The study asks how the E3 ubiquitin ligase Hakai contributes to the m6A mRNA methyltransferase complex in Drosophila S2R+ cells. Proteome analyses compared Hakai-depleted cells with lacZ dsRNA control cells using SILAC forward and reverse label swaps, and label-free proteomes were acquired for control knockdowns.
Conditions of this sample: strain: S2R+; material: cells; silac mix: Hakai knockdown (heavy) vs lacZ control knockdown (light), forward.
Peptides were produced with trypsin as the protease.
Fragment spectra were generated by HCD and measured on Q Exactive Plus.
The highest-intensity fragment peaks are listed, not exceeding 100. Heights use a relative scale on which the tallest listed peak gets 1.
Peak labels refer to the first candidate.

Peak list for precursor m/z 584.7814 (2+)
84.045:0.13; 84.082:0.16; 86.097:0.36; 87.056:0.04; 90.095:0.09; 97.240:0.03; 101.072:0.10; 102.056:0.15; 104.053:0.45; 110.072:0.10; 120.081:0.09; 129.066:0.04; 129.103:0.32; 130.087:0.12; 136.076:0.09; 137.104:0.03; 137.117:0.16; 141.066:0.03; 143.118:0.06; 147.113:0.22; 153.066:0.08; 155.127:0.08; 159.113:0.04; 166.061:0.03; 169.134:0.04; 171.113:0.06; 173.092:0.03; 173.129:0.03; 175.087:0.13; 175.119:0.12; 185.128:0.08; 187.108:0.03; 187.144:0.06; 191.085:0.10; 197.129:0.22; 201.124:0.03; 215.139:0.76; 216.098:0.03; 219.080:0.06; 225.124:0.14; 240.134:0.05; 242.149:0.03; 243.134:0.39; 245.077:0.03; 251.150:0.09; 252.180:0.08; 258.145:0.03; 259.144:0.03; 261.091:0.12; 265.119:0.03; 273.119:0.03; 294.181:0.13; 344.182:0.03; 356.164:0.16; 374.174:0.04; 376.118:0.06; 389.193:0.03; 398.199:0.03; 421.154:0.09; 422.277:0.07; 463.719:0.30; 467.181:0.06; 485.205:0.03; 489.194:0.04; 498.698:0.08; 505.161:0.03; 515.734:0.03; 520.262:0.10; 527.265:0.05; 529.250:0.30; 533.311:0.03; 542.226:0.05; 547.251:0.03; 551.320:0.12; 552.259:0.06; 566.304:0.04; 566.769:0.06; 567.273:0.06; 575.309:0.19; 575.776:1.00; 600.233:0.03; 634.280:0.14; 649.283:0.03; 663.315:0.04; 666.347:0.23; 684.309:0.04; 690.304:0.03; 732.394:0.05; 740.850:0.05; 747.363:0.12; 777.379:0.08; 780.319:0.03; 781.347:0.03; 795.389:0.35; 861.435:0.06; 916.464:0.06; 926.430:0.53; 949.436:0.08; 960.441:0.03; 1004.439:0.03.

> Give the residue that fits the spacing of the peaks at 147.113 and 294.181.
The gap is 147.068, which matches phenylalanine (F), residue mass 147.068.

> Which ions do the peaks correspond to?
147.113 is y1 +K, 294.181 is y2 +F, 422.277 is y3 +K, 551.320 is y4 +E, 666.347 is y5 +D, 795.389 is y6 +E, 398.199 is y6++, 926.430 is y7 +M, 463.719 is y7++, 520.262 is y8++ +L, 243.134 is b2 +EL, 374.174 is b3 +M, 129.103 is y1-H2O, 130.087 is y1-NH3, 533.311 is y4-H2O, 777.379 is y6-H2O, 389.193 is y6-H2O++, 225.124 is b2-H2O, 356.164 is b3-H2O, 485.205 is b4-H2O, 600.233 is b5-H2O, 1004.439 is b8-H2O, 102.056 is a1, 215.139 is a2, 575.776 is precursor-H2O++, 240.134 is internal EK-H2O, 245.077 is internal ED, 258.145 is internal EK, 261.091 is internal ME, 376.118 is internal MED, 505.161 is internal MEDE, 84.045 is immonium E-H2O, 84.082 is immonium K-NH3, 86.097 is immonium L/I, 104.053 is immonium M, 120.081 is immonium F

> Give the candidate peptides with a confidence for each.
ELMEDEKFK
Probability correct: 0.99